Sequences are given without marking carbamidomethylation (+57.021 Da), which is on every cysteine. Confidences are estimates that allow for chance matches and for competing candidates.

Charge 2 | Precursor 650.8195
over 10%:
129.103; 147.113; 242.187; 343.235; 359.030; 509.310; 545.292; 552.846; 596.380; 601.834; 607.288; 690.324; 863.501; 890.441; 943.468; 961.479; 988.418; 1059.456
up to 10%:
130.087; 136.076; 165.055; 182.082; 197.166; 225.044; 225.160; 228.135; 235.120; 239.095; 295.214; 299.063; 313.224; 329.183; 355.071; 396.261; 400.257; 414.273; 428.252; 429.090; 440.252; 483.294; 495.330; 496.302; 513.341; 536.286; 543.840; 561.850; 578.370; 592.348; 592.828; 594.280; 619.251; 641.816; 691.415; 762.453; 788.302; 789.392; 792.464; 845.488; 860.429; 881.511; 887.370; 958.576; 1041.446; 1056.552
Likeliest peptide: LKATVT[Phospho]PS[Phospho]PVK, almost certain, 99%
Modified residues: phosphorylation on T6 and phosphorylation on S8
Observed mass: 1299.624 Da
Peak identities:
129.103  y(1)-H2O
130.087  y(1)-NH3
147.113  y(1)
225.160  b(2)-NH3
242.187  b(2)
295.214  b(3)-H2O
313.224  b(3)
343.235  y(3)
396.261  b(4)-H2O
400.257  internal KATV
414.273  b(4)
495.330  b(5)-H2O
509.310  y(5)-H3PO4
513.341  b(5)
545.292  y(10)-H3PO4^2
594.280  y(10)^2
596.380  b(6)-H3PO4
601.834  prec-H3PO4^2
607.288  y(5)
641.816  prec-H2O^2
690.324  y(6)-H3PO4
788.302  y(6)
789.392  y(7)-H3PO4
860.429  b(8)-H3PO4
887.370  y(7)
890.441  y(8)-H3PO4
961.479  y(9)-H3PO4
988.418  y(8)
1041.446  y(9)-H2O
1056.552  b(10)-H3PO4
1059.456  y(9)

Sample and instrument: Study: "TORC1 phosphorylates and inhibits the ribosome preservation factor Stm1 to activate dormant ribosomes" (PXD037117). Species listed for the study: Saccharomyces cerevisiae and Homo sapiens. Recorded for this sample: extract: phosphopeptides (Fe(III)-IMAC enrichment). Mass spectrometer: Orbitrap Fusion Lumos.